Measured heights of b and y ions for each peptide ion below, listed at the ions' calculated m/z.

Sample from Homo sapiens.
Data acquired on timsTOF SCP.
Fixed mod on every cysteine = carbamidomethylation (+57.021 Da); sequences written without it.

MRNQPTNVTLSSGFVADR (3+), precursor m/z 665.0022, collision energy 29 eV
288.149 | 4% "b2+"
361.183 | 35% "y3+"
460.251 | 10% "y4+"
476.248 | 19% "y9++"
521.759 | 70% "b9++"
526.772 | 80% "y10++"
530.250 | 51% "b4+"
578.301 | 100% "b10++"
664.341 | 41% "y6+"
728.351 | 36% "b6+"
751.373 | 50% "y7+"
767.378 | 15% "b14++"
838.405 | 75% "y8+"
842.394 | 52% "b7+"
941.462 | 17% "b8+"
951.489 | 43% "y9+"
1042.510 | 17% "b9+"
1052.537 | 29% "y10+"

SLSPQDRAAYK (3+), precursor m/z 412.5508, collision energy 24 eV
288.155 | 3% "b3+"
310.176 | 42% "y2+"
381.213 | 18% "y3+"
474.749 | 59% "y8++"
518.265 | 100% "y9++"
574.807 | 26% "y10++"
608.352 | 19% "y5+"
723.378 | 13% "y6+"
784.395 | 25% "b7+"
851.437 | 26% "y7+"

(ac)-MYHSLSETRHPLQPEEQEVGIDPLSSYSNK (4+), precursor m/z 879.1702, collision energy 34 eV
448.230 | 87% "y8++"
505.743 | 68% "y9++"
598.283 | 86% "y5+"
640.330 | 71% "y12++"
685.315 | 53% "y6+"
798.399 | 89% "y7+"
895.452 | 100% "y8+"
1118.010 | 48% "b18++"
1180.584 | 27% "y11+"
1196.055 | 49% "b20++"
1310.111 | 57% "b22++"
1312.651 | 35% "y23++"

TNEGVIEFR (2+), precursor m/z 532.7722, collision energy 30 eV
216.098 | 22% "b2+"
322.187 | 26% "y2+"
345.140 | 45% "b3+"
402.162 | 29% "b4+"
451.230 | 31% "y3+"
501.230 | 19% "b5+"
564.314 | 100% "y4+"
614.314 | 30% "b6+"
663.382 | 32% "y5+"
720.404 | 48% "y6+"
743.357 | 3% "b7+"
849.446 | 50% "y7+"
963.489 | 42% "y8+"